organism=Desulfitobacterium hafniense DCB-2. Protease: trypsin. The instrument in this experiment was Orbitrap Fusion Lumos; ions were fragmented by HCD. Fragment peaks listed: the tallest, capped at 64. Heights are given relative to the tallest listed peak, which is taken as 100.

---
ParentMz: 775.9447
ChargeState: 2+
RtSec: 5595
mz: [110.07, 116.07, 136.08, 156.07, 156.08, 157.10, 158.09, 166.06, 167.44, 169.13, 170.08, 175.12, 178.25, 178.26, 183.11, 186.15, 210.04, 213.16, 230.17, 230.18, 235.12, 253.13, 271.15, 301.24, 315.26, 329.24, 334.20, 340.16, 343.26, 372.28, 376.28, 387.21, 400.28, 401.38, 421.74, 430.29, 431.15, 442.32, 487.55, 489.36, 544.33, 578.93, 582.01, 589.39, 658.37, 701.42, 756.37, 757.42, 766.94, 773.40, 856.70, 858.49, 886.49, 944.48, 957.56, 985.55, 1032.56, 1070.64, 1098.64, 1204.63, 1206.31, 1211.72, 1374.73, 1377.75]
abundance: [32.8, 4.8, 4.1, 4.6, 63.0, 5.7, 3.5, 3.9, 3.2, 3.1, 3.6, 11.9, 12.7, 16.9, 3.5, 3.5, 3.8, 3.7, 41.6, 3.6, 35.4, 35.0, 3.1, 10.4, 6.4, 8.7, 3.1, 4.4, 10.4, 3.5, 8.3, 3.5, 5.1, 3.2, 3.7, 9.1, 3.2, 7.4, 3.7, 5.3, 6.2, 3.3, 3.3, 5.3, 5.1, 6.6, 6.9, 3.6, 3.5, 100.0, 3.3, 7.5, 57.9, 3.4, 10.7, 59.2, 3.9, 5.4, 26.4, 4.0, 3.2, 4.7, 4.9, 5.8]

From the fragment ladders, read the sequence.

The precursor appears at m/z 775.9447 with charge 2+; its neutral mass is 1549.875 Da.

y-ion ladder, read starting at the C-terminus, from H2O plus a proton (19.018):
y1 156.08: +137.06 = H
y2 253.13: +97.05 = P
y3 340.16: +87.03 = S
Remaining mass between the last y ion and MH+: 1210.72 = a stretch of undetermined residues

b series (read from the N-terminus; start 1.007, a proton):
b1 343.26: +342.25 = L/I with the terminal +229.16
b2 430.29: +87.03 = S
b3 544.33: +114.04 = N
b4 658.37: +114.04 = N
b5 773.40: +115.03 = D
b6 886.49: +113.09 = L/I
b7 985.55: +99.06 = V
b8 1098.64: +113.09 = L/I
b9 1211.72: +113.08 = L/I
The last b ion falls 321.15 short of MH+ minus water, which corresponds to a stretch of undetermined residues

Match: [TMT6plex]-LSNNDIVIISPH, calculated mass 1549.867 Da. Caveat: nothing in these steps tells L from I.

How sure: 0.99
Fragment ions:
imm(H): 110.07
y1: 156.08
internal IV: 213.16
cleaved tag: 230.17
y2-H2O: 235.12
y2: 253.13
a1: 315.26
y3: 340.16
b1: 343.26
b2: 430.29
internal SNND: 431.15
b3: 544.33
b4: 658.37
b5-NH3: 756.37
prec-H2O 2+: 766.94
b5: 773.40
a6: 858.49
b6: 886.49
a7: 957.56
b7: 985.55
a8: 1070.64
b8: 1098.64
b9: 1211.72